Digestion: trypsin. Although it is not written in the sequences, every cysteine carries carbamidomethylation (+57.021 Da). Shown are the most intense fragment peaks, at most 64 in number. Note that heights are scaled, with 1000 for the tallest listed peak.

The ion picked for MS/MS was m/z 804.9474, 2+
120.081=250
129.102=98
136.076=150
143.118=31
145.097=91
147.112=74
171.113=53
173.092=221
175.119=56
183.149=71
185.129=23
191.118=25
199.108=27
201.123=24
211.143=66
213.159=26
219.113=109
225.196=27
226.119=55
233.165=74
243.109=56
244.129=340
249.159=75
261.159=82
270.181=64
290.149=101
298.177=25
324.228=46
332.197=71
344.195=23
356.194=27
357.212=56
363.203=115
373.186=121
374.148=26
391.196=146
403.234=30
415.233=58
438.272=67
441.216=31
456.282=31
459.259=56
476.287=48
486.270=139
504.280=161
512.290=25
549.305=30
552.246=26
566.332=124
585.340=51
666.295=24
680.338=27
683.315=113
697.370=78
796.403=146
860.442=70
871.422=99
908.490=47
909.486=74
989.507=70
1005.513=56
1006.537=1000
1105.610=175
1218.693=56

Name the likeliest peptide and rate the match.
TAAFLVPILNQMYK 0.99

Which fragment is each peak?
147.112 y1, 441.216 y3, 683.315 y5, 796.403 y6, 909.486 y7, 1006.537 y8, 1105.610 y9, 1218.693 y10, 173.092 b2, 244.129 b3, 391.196 b4, 504.280 b5, 129.102 y1-18, 552.246 y4-17, 666.295 y5-17, 989.507 y8-17, 226.119 b3-18, 373.186 b4-18, 486.270 b5-18, 585.340 b6-18, 145.097 a2, 363.203 a4, 476.287 a5, 183.149 int PI-28, 191.118 int AF-28, 211.143 int PI, 213.159 int LV, 219.113 int AF, 233.165 int FL-28, 243.109 int NQ, 261.159 int FL, 290.149 int AAF, 324.228 int PIL, 332.197 int AFL, 356.194 int LNQ, 374.148 int NQM, 403.234 int AAFL, 438.272 int PILN, 566.332 int PILNQ, 697.370 int PILNQM, 120.081 imm(F), 136.076 imm(Y)

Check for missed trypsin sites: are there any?
No missed cleavages.

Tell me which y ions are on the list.
y1, y3, y5, y6, y7, y8, y9 and y10.